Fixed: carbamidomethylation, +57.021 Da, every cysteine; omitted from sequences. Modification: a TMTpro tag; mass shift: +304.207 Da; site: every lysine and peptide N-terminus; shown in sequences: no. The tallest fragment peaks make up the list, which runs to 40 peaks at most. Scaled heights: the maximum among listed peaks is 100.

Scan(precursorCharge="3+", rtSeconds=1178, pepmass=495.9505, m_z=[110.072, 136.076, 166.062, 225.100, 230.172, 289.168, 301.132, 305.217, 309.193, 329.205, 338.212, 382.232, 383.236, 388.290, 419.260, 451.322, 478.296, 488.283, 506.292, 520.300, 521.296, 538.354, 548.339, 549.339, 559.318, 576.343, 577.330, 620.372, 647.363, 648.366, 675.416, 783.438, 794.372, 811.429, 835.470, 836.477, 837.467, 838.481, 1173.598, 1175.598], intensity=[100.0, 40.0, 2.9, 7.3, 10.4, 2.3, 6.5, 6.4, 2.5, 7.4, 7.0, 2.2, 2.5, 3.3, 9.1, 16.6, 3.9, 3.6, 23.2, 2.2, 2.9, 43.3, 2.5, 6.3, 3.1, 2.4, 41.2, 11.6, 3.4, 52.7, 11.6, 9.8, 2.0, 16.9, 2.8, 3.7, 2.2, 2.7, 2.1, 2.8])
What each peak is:
* 110.072 = immonium H
* 136.076 = immonium Y
* 225.100 = internal-HS
* 301.132 = internal-YH
* 305.217 = tag ion
* 329.205 = y3-18^2+
* 338.212 = y3^2+
* 419.260 = b1
* 451.322 = y1
* 478.296 = a2
* 488.283 = b2-18
* 506.292 = b2
* 538.354 = y2
* 549.339 = a3
* 559.318 = b3-18
* 577.330 = b3
* 620.372 = a4
* 648.366 = b4
* 675.416 = y3
* 783.438 = a5
* 811.429 = b5
* 838.481 = y4
First choice: NSAAYHSK (prob. 99%)
Mods: only the fixed ones | Molecular formula: C53[13C]14H106N14[15N]4O19 | Monoisotopic mass: 1484.8233 Da | Intensity explained: 89% | Backbone bonds with an ion: 7 of 7 | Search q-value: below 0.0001 | Taxon: Mus musculus | Observed mass: 1484.830 Da

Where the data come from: The sample comes from Mus musculus. Experimental condition: material: medial prefrontal cortex. Cleaved with trypsin. These spectra were measured on Orbitrap Fusion Lumos.